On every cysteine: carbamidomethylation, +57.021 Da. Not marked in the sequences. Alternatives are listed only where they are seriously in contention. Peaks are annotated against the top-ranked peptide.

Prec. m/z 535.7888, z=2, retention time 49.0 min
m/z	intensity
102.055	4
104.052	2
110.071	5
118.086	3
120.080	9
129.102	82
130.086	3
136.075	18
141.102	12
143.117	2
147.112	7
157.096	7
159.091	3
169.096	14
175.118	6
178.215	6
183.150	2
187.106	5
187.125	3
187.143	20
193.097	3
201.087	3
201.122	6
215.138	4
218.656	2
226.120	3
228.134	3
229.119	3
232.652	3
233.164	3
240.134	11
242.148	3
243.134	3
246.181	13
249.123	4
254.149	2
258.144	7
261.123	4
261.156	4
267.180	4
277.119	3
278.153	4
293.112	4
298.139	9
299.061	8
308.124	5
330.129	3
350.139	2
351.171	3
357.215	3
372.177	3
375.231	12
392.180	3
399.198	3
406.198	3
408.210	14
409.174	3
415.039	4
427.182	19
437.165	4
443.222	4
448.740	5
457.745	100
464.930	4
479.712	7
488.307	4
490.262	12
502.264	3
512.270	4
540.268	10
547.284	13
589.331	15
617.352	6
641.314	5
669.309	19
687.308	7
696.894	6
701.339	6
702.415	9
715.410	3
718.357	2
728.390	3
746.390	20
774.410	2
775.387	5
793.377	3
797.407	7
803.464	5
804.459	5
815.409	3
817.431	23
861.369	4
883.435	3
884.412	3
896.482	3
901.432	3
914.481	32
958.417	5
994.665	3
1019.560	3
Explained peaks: 102.055 is imm E; 118.086 is y1; 129.102 is a2; 141.102 is internal PA-CO; 157.096 is b2; 169.096 is internal PA; 201.087 is internal AE; 215.138 is internal EI-CO; 240.134 is internal EK-H2O; 243.134 is internal EI; 246.181 is y2; 254.149 is b3; 258.144 is internal EK; 298.139 is internal PAE; 330.129 is internal AEE; 357.215 is y3-H2O; 372.177 is internal EEI; 427.182 is internal PAEE; 448.740 is y8-H2O²⁺; 457.745 is y8²⁺; 488.307 is y4; 540.268 is internal PAEEI; 617.352 is y5; 669.309 is internal PAEEIE; 728.390 is y6-H2O; 746.390 is y6; 817.431 is y7; 896.482 is y8-H2O; 914.481 is y8
Leading candidate: GVPAEEIEKV [99%]
PTMs: none | Error: -2.3 ppm | Cleavages seen: 7 of 9 | Neutral mass: 1069.563 Da | Order not shown by the fragments: G1-V2, I7-E8

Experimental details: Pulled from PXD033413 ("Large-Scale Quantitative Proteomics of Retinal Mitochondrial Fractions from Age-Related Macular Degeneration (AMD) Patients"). Organism(s): Homo sapiens. Recorded for this sample: material: retinal pigment epithelium, organelle-enriched fraction; clinical group: early AMD (Minnesota Grading System stage 2). Proteins were digested with trypsin. The mass spectrometer was Orbitrap Fusion Lumos.